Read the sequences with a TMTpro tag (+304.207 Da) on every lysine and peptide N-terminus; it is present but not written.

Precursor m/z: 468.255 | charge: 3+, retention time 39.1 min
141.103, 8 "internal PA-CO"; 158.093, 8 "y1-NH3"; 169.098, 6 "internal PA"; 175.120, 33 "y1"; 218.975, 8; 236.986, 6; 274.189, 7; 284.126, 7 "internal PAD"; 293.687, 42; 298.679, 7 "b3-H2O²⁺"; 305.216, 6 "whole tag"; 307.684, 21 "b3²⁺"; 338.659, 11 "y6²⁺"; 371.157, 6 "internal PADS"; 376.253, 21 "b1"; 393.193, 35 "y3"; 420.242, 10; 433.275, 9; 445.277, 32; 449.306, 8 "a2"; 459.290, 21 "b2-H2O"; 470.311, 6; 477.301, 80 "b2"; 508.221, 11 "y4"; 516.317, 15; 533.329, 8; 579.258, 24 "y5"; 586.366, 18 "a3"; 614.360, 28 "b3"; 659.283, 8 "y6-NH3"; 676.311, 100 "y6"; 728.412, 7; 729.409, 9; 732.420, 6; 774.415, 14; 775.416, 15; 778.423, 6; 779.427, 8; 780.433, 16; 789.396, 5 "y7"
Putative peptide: ATHLPADSMR
Assignment confidence: 99%
PTMs: only the fixed ones; Calculated monoisotopic mass: 1401.7359 Da; Matched intensity: 68%; Backbone bonds with an ion: 8 of 9; Source protein: Ubiquitin carboxyl-terminal hydrolase 47 (Usp47, Q8BY87); Measured neutral mass: 1401.743 Da; Stretches of unproven order: S8-M9

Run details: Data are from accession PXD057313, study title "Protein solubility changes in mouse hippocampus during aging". The sample material stems from Mus musculus. The sample: run type: fraction series; material: hippocampus; fraction: 34. The enzyme used for digestion was trypsin. MS2 spectra: HCD, acquired on Orbitrap Exploris 480.